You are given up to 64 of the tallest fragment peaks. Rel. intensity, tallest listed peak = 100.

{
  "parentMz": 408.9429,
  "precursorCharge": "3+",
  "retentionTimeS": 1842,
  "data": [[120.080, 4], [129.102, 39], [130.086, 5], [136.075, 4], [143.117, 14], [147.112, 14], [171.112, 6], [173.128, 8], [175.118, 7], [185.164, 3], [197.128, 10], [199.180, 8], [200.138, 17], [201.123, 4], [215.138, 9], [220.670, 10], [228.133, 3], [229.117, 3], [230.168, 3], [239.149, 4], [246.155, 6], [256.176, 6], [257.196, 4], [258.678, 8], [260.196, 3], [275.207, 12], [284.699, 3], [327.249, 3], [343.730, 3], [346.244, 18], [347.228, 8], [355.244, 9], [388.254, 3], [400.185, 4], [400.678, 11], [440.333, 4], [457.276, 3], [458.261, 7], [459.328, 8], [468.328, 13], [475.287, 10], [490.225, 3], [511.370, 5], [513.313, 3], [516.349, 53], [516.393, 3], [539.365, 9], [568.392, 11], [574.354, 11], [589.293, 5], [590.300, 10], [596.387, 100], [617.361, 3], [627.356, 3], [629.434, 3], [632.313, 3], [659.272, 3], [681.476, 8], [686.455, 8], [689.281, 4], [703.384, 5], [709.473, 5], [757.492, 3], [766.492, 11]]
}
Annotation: b2-NH3^2 120.08, y1-H2O 129.10, y1-NH3 130.09, GI-CO internal 143.12, y1 147.11, GI internal 171.11, AK internal 200.14, GIG internal 228.13, y4^2 230.17, b2-NH3 239.15, b2 256.18, y2-H2O 257.20, y5^2 258.68, y2 275.21, a3 327.25, y7^2 343.73, y3 346.24, b3 355.24, a4 440.33, y4 459.33, b4 468.33, a5 511.37, y5 516.35, b5 539.37, a6 568.39, b6 596.39, y6 629.43, a7 681.48, y7 686.46, b7 709.47, y8 757.49, b8 766.49
Suggested sequence: VRVIAGIGLAKK
Certainty: 0.99
Chemical formula: C56H105N17O13; Monoisotopic mass: 1223.8078 Da; Error: -0.7 ppm; Intensity explained: 70%; Bond coverage: 10 of 11; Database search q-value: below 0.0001; Source protein: Isoform 4 of E3 ubiquitin-protein ligase NEDD4 (NEDD4, P46934-4); Residues: 23-34; Measured neutral mass: 1223.807 Da; Residues the ladder does not order: V1-R2

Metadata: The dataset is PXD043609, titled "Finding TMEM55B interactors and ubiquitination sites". The sample was prepared from Homo sapiens. Protein digestion was performed with trypsin. The peptide ions were fragmented by HCD; the mass spectrometer was Orbitrap Fusion Lumos.